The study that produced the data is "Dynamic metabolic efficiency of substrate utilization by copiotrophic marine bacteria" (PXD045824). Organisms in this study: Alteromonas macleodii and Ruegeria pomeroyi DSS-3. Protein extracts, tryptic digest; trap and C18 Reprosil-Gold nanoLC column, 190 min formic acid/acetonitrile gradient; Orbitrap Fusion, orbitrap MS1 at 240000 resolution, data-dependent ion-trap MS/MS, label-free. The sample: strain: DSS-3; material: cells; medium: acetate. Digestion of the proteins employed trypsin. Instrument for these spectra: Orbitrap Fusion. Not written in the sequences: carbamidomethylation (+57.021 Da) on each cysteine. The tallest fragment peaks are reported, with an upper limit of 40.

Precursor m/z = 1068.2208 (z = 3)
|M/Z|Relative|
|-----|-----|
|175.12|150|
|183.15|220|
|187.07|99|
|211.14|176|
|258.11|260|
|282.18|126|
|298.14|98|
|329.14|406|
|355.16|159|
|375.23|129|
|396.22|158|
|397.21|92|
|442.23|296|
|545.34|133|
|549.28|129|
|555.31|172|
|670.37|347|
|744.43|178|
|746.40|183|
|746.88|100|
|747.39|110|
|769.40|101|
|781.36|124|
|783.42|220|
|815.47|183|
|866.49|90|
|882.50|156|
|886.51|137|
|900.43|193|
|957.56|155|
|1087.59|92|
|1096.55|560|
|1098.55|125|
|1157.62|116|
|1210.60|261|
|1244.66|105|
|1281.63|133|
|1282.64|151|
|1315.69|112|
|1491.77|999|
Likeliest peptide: DAAALLDLVAGPEAGSFIPLANPVTSYSDSIK
Estimated probability: 90%
Theoretical neutral mass: 3201.6445 Da; Intensity explained: 70%; Protein: 6-aminohexanoate-cyclic-dimer hydrolase (nylA, Q5LQG3); Neutral mass: 3201.641 Da
Annotation:
  183.15 internal-IP-CO
  187.07 b2
  211.14 internal-IP
  258.11 b3
  282.18 internal-PLA
  298.14 internal-PEA
  329.14 b4
  355.16 internal-AGPE
  396.22 internal-PLAN
  442.23 b5
  549.28 y5
  555.31 b6
  746.40 y14++
  781.36 y7-H2O
  783.42 b8
  882.50 b9
  900.43 y8
  1096.55 y10
  1210.60 y11
  1281.63 y12
  1282.64 y12 M+1
  1315.69 y26-H2O++
  1491.77 y14